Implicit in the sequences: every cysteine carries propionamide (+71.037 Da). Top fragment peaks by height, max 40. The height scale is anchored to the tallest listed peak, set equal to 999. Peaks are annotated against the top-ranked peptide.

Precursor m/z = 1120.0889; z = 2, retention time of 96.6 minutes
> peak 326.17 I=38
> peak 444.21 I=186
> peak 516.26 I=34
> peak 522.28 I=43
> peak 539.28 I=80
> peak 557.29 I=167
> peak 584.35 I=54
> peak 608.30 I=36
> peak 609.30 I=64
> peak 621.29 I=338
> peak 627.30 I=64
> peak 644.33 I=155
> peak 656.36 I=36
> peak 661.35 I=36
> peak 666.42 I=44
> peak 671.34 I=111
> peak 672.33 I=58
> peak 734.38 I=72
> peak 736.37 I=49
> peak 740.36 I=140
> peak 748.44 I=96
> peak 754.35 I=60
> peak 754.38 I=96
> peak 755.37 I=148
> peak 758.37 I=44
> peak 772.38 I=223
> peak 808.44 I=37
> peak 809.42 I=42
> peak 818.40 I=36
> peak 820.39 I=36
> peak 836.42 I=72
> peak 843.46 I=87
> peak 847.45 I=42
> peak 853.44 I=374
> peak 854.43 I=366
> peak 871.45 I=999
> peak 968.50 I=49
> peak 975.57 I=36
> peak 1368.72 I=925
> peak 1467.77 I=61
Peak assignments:
- internal LPD, 326.17
- b4, 444.21
- b5-H2O, 539.28
- b5, 557.29
- y5, 621.29
- b6-NH3, 627.30
- b6, 644.33
- y6, 734.38
- b7-H2O, 754.38
- b7, 772.38
- a8, 843.46
- y7, 847.45
- b8-H2O, 853.44
- b8-NH3, 854.43
- b8, 871.45
- b9, 968.50
- y12, 1368.72
- y13, 1467.77
Match: SINELSQVPPPVMLLPDDFK, strong, 90%
Monoisotopic mass: 2238.1606 Da; Share of listed intensity explained: 77%; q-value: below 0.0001; Protein: Phosphatidylinositol 5-phosphate 4-kinase type-2 gamma (PIP4K2C, Q8TBX8); Neutral mass: 2238.163 Da

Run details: Organism: Homo sapiens. Experimental condition: material: cerebral cortex; clinical group: chronic traumatic encephalopathy; extract: sarkosyl-insoluble fraction. Cleaved with trypsin. These spectra were measured on timsTOF Pro.